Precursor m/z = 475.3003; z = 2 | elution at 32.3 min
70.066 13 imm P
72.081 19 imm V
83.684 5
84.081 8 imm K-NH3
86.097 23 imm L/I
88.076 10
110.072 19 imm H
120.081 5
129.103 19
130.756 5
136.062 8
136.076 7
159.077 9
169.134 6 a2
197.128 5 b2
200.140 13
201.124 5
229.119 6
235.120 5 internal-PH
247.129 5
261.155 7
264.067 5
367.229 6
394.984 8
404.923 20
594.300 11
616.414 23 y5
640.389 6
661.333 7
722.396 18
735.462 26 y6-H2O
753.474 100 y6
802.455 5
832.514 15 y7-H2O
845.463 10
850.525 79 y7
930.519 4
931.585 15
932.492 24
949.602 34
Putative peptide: VPHSKRLL, very likely, 90%
Molecular formula: C43H76N14O10 | Error: -0.9 ppm | Explained intensity: 55% | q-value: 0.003 | Protein: Mitochondrial outer membrane protein SLC25A46 (SLC25A46, Q96AG3) | Organism: Homo sapiens | Neutral mass: 948.586 Da

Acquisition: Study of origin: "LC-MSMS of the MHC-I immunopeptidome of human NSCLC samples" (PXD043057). The sample is from Homo sapiens. The sample: material: lung tumor tissue; clinical group: non-small cell lung carcinoma; extract: MHC class I immunoprecipitation (W6/32), eluted peptides. No protease step here; the peptides were measured undigested. MS used: orbitrap.